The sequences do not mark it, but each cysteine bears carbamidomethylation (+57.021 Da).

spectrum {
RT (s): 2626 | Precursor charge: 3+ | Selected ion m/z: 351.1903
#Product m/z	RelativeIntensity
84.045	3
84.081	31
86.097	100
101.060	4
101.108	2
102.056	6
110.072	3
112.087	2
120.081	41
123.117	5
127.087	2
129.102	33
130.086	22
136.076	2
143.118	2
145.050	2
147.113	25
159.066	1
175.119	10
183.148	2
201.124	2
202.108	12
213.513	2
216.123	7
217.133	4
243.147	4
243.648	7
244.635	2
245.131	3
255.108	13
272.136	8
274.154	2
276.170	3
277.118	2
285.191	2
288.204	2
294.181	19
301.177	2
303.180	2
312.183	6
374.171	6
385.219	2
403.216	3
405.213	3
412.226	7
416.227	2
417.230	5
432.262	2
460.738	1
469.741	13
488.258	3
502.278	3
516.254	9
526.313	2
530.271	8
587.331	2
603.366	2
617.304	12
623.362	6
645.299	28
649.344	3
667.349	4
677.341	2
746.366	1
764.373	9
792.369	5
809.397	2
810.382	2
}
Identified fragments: 84.045 (imm. E-18), 84.081 (imm. K-17), 86.097 (imm. L/I), 101.108 (imm. K), 102.056 (imm. E), 112.087 (imm. R-17), 120.081 (imm. F), 129.102 (y1-18), 130.086 (y1-17), 147.113 (y1), 201.124 (a2), 217.133 (internal PF-28), 245.131 (internal PF), 272.136 (internal DR), 276.170 (y2-18), 277.118 (internal FE), 294.181 (y2), 374.171 (internal PFE), 385.219 (b3), 405.213 (y3-18), 412.226 (y6^2), 460.738 (y7-18^2), 469.741 (y7^2), 516.254 (internal DRPF), 530.271 (internal RPFE), 667.349 (y5)
Proposed peptide: LDRPFEFK
Estimated confidence: 99%
Mods: none
Error: -0.7 ppm
Share of listed intensity explained: 65%
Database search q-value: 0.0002
Precursor neutral mass: 1050.549 Da
Residues the ladder does not order: P4-E6

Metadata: The sample was taken from Dreissena polymorpha. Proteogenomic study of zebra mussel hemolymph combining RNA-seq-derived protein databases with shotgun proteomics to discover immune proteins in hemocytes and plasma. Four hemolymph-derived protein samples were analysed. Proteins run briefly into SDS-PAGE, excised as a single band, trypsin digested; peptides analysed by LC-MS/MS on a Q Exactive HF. Proteolytic enzyme: trypsin.